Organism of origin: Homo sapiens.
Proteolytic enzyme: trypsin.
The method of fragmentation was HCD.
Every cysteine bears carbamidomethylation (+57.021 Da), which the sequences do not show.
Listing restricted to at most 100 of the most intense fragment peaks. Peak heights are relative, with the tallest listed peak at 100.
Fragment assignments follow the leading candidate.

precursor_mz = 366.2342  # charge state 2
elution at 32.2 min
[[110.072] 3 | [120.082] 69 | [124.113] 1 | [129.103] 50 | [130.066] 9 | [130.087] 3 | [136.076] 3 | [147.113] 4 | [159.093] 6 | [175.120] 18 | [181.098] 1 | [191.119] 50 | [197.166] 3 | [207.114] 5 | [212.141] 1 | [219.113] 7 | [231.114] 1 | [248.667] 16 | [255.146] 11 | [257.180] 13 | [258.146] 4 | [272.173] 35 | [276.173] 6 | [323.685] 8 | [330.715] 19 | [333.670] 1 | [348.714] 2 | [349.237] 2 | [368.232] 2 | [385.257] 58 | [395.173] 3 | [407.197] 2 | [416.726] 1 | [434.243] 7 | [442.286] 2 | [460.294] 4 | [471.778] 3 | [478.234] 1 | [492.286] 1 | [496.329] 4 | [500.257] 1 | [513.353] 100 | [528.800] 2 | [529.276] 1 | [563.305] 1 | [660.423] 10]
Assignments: y1 +R 175.12, y2 +P 272.17, y3 +L 385.26, y4 +K 513.35, y4++ 257.18, y5 +F 660.42, y5++ 330.72, b2 +AF 219.11, b4 +KL 460.29, y2-NH3 255.15, y3-NH3 368.23, y4-NH3 496.33, y4-NH3++ 248.67, b4-H2O 442.29, a2 191.12, int. FK 276.17, imm. F 120.08
Hits:
* AFKLPR - confident
Mods: none | Chemical formula: C35H58N10O7 | Theoretical neutral mass: 730.4490 Da | Precursor mass error: +6.6 ppm | Share of listed intensity explained: 76% | Bond coverage: 5 of 5 | Protein: Leucine-rich repeats and immunoglobulin-like domains protein 1 (LRIG1, Q96JA1) | Residues the ladder does not order: none